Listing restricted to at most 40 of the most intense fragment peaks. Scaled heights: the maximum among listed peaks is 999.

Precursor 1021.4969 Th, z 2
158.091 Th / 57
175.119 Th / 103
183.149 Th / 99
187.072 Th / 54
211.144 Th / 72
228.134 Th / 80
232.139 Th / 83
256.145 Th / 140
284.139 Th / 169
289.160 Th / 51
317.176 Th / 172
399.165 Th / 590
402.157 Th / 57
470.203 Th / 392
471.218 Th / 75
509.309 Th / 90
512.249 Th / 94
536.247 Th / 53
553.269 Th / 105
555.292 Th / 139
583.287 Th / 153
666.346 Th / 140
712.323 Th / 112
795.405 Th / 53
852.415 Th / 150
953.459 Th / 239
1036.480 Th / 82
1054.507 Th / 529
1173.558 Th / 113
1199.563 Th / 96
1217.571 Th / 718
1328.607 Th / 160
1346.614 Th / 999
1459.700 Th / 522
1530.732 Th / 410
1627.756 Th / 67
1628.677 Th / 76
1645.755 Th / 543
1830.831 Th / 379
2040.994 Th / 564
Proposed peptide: IPWDALEYTTGEITYGGR (prob. 0.99)
Calculated monoisotopic mass: 2040.9793 Da
Precursor error: -0.0 ppm
Cleavages seen: 15 of 17
Source protein: Uncharacterized protein (g.18062, A0A1B6FCF1)
Precursor neutral mass: 2040.979 Da
Identified fragments:
y1-NH3 158.09
y1 175.12
a2 183.15
internal-DA 187.07
b2 211.14
y2 232.14
internal-PW-CO 256.15
internal-PW 284.14
y3 289.16
internal-PWD 399.17
internal-PWDA 470.20
b4 512.25
y5-NH3 536.25
y5 553.27
a5 555.29
b5 583.29
y6 666.35
internal-PWDALE 712.32
y7 795.41
y8 852.42
y9 953.46
y10 1054.51
y11-H2O 1199.56
y11 1217.57
y12-H2O 1328.61
y12 1346.61
y13 1459.70
y14 1530.73
y15-H2O 1627.76
y15 1645.76

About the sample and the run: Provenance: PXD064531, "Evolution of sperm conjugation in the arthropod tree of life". Recorded for this sample: organism: Cuerna striata; material: spermatostyles (pooled from several males); extract: SDS-PAGE gel slice, in-gel tryptic digest; fraction: gel slice 2. The peptides result from digestion with trypsin. The measurements were made on Orbitrap Fusion Lumos.